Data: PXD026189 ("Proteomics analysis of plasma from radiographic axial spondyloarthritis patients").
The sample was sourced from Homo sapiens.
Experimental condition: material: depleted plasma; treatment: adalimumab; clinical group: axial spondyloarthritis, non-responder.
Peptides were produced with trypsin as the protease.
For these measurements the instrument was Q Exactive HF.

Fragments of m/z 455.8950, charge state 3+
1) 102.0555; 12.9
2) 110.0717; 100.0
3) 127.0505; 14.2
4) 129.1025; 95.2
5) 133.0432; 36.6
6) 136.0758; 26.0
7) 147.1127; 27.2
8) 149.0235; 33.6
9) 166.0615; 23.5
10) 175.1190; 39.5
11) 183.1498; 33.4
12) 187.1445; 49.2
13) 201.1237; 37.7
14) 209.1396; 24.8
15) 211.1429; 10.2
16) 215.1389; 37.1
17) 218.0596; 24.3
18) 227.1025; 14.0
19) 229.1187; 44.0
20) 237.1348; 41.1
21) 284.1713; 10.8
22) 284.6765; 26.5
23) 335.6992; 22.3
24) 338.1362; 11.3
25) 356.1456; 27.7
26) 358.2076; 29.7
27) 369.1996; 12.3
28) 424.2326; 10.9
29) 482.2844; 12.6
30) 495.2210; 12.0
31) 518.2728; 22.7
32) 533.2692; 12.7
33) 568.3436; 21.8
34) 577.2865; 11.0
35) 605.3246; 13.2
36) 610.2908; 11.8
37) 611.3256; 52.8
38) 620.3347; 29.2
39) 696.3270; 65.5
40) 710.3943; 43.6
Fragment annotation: y1 +R = 175.1190 | y3 +GH = 369.1996 | y4 +I = 482.2844 | y5 +E = 611.3256 | y6 +V = 710.3943 | y7^2 +H = 424.2326 | y9^2 +ST = 518.2728 | b2 +C(cam)G = 218.0596 | a1 = 133.0432 | imm E = 102.0555 | imm H = 110.0717
Proposed peptide: C(cam)GLSTHVEIGHR - almost certain
Monoisotopic mass: 1364.6619 Da; Explained intensity: 31%; Bonds covered: 8 of 11; Organism: Homo sapiens; Neutral mass: 1364.663 Da